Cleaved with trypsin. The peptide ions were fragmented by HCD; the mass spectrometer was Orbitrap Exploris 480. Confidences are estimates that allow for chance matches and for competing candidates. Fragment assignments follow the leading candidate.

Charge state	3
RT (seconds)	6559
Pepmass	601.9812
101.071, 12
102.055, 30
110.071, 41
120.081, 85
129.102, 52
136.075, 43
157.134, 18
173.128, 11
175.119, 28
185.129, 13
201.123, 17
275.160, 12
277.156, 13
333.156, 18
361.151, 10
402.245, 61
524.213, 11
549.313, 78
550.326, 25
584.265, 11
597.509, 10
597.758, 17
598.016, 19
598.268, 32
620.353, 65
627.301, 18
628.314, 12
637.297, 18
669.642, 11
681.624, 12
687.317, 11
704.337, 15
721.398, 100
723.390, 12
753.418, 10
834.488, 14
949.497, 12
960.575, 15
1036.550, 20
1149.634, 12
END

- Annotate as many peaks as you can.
  y1 +R at 175.119 | y4 +GGI at 402.245 | y5 +F at 549.313 | y5^2 at 275.160 | y6 +A at 620.353 | y7 +T at 721.398 | y8 +I at 834.488 | y9 +D at 949.497 | y10 +S at 1036.550 | y11 +L at 1149.634 | b4-H2O at 361.151 | b5-H2O at 524.213 | b6-H2O at 637.297 | internal-LS-CO at 173.128 | internal-LS at 201.123 | internal-YI at 277.156 | internal-AFGG at 333.156 | imm F at 120.081 | imm Y at 136.075

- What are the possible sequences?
  GGTYYILSDITAFGGIR, probability 99%

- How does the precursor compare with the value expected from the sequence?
  Against the calculated m/z of 601.9807, the error is +0.8 ppm.

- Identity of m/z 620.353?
  The ion y6 accounts for m/z 620.353: the last 6 residues (AFGGIR), charge 1+.

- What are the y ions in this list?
  y1, y4, y5, y6, y7, y8, y9, y10 and y11.

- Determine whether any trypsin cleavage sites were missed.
  Zero missed sites.